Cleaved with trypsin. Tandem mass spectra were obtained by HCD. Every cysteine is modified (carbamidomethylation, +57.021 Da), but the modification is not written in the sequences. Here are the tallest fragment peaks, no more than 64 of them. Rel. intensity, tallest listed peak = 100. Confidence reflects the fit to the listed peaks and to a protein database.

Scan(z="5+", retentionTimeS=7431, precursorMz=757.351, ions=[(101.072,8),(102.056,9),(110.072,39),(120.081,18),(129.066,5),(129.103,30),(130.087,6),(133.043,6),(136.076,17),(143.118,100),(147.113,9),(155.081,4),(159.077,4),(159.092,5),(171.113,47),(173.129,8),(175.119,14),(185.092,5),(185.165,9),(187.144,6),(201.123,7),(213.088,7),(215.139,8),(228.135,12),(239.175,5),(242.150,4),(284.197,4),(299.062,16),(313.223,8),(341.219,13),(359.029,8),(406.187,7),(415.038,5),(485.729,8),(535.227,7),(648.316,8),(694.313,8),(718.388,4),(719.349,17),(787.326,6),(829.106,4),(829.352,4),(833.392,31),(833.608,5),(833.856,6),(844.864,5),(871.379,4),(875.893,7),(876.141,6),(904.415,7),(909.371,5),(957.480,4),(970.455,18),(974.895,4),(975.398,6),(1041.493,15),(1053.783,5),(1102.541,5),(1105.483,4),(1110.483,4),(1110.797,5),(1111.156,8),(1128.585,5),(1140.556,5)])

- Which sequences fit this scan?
  1) AVIGIGIEEEDRKHTWMEDADSCVAHNALECAR [high]

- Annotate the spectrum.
  175.119 is y1 | 406.187 is y3 | 535.227 is y4 | 648.316 is y5 | 719.349 is y6 | 833.392 is y7 | 970.455 is y8 | 485.729 is y8 2+ | 1041.493 is y9 | 1140.556 is y10 | 694.313 is y12 2+ | 844.864 is y15 2+ | 909.371 is y16 2+ | 974.895 is y17 2+ | 1053.783 is y26 3+ | 1110.483 is y28 3+ | 171.113 is b2 | 284.197 is b3 | 341.219 is b4 | 143.118 is a2 | 313.223 is a4 | 228.135 is GIG internal | 102.056 is E immonium | 110.072 is H immonium | 133.043 is C(cam) immonium | 159.092 is W immonium | 975.398 is y17 2+ isotope

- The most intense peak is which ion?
  What appears at m/z 143.118 is a2, namely the first 2 residues (AV), charge 1+, minus CO.

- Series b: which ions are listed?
  b2, b3 and b4.

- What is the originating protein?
  Pre-mRNA-processing factor 6 (PRPF6, O94906), residues 528 to 560.